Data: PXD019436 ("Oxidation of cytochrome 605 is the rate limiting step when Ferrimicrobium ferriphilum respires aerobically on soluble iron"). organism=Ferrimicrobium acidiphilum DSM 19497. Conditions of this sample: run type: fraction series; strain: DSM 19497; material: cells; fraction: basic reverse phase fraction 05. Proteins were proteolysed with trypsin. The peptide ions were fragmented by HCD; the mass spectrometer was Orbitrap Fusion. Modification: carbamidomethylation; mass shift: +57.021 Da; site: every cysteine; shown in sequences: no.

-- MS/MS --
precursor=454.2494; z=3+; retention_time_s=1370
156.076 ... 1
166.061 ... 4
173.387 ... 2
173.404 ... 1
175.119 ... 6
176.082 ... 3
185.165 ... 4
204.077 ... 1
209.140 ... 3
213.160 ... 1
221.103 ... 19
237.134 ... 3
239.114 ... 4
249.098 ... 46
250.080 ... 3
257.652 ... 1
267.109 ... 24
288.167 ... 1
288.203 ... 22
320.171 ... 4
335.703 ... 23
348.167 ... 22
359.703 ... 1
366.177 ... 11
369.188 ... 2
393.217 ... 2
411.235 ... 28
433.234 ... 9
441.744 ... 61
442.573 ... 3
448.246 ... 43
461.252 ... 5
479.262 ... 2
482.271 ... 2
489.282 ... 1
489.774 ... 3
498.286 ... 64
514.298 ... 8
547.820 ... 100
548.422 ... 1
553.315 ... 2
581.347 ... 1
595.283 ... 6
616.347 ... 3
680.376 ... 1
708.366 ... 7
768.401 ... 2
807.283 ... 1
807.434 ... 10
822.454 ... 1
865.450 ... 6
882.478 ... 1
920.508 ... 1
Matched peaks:
y9 2+ 547.820
y8 2+ 498.286
y7 2+ 441.744
b2-H2O 249.098
prec-H2O 3+ 448.246
y10 3+ 411.235
b2 267.109
y5 2+ 335.703
b3-H2O 348.167
y2 288.203
b3 366.177
y7-NH3 2+ 433.234
y4 514.298
internal-PDRPEI 708.366
y1 175.119
internal-PDRPE 595.283
y7-NH3 865.450
b4-H2O 461.252
a2 239.114
internal-VL-CO 185.165
y8-NH3 2+ 489.774
internal-HV 237.134
y10 2+ 616.347
internal-HV-CO 209.140
y6-NH3 768.401
y6 2+ 393.217
b4 479.262
internal-PDR 369.188
internal-LPDR 482.271
y8-H2O 2+ 489.282
y7 882.478
y4 2+ 257.652
internal-VL 213.160
Proposed peptide: EHVLPDRPEIR
How sure: almost certain, 99%
Error: +0.3 ppm | Protein's organism: Ferrimicrobium acidiphilum | Measured neutral mass: 1359.726 Da | Order not shown by the fragments: P8-E9